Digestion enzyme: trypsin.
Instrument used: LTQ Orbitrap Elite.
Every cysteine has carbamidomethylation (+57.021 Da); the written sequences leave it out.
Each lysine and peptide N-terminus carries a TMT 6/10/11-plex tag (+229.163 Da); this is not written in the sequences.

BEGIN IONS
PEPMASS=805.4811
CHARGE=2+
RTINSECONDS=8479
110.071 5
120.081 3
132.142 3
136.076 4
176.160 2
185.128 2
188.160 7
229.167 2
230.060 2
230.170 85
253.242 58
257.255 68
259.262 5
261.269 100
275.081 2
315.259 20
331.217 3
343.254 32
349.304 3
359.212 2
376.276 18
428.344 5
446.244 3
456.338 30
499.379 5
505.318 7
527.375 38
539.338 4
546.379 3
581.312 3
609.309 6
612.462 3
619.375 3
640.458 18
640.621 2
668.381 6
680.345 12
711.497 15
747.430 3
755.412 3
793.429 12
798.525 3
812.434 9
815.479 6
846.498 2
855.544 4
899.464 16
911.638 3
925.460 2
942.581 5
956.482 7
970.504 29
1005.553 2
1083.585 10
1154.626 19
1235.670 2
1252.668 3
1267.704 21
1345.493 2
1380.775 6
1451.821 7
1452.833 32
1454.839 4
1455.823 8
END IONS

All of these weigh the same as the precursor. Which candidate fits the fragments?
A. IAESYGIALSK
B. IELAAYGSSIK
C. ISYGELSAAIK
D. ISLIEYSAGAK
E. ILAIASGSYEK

Best fit: E

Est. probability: 0.99
Ion assignments:
136.076  Imm-Y
230.170  tag ion
315.259  a1
343.254  b1
376.276  y1
428.344  a2
456.338  b2
499.379  a3
505.318  y2
527.375  b3
612.462  a4
640.458  b4
668.381  y3
711.497  b5
755.412  y4
798.525  b6
812.434  y5
855.544  b7
899.464  y6
942.581  b8
970.504  y7
1083.585  y8
1154.626  y9
1267.704  y10